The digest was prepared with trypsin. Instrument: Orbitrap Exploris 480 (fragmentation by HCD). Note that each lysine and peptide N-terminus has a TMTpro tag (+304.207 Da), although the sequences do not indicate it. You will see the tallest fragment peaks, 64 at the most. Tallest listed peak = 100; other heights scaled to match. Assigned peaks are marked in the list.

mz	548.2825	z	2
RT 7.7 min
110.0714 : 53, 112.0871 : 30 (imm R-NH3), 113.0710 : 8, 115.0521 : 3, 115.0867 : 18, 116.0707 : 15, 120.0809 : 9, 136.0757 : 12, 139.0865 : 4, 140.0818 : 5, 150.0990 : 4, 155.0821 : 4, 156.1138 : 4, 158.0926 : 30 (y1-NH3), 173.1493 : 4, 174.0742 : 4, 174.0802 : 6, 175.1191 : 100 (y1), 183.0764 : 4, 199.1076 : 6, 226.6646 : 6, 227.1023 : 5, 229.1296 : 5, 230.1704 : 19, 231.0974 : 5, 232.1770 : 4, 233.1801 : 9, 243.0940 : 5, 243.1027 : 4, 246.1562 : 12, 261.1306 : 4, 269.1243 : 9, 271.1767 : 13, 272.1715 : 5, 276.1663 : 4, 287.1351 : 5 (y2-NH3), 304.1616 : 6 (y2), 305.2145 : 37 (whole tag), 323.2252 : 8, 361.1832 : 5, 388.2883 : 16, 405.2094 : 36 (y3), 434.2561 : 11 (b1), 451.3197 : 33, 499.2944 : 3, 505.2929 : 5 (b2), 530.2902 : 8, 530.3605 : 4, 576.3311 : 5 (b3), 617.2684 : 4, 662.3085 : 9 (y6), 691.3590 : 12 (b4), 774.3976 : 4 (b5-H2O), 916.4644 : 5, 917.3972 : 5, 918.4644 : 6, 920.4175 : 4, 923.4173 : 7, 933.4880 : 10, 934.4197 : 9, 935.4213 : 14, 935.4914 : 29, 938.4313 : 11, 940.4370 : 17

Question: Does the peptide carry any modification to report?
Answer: No modification to report.

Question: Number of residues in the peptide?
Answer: Number of residues: 7.

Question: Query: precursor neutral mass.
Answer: A neutral mass of 1094.550 Da follows from (m/z − 1.00728) × 2.

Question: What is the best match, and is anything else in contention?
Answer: {"EAADTER": "near certain, 99%"}

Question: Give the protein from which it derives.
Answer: Cytoskeleton-associated protein 4 (CKAP4, Q07065), residues 340 to 346.

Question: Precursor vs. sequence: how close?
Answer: Taking 548.2837 as the calculated m/z, the error equals -2.2 ppm.

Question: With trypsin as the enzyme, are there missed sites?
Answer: None were missed.